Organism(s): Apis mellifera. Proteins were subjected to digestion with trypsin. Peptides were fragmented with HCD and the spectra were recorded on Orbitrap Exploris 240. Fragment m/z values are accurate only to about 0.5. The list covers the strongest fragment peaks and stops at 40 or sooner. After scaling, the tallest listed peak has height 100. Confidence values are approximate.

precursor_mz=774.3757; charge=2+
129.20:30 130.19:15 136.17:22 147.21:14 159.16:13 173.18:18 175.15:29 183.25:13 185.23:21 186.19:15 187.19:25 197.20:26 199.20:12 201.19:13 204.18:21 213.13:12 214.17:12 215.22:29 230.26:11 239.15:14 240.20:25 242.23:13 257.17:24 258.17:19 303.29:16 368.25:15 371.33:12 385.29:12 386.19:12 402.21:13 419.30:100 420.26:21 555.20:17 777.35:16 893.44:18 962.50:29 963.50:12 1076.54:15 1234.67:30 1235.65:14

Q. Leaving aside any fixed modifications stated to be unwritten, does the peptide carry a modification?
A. No modification to report.

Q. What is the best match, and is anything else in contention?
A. LTVGTNGQENDPFR (confidence 99%)

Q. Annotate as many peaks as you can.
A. {"y(3)": 419.30, "y(11)": 1234.67, "y(8)": 962.50, "y(1)": 175.15, "b(2)": 215.22, "b(2)-H2O": 197.20, "a(2)": 187.19, "y(3) 13C": 420.26, "y(6)": 777.35, "y(9)": 1076.54, "y(11) 13C": 1235.65, "y(3)-NH3": 402.21, "y(8) 13C": 963.50, "b(4)": 371.33}

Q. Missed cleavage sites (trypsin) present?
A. Zero.

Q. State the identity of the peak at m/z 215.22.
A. That peak, m/z 215.22, is b(2): the first 2 residues (LT), charge 1+.

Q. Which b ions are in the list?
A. b2 and b4.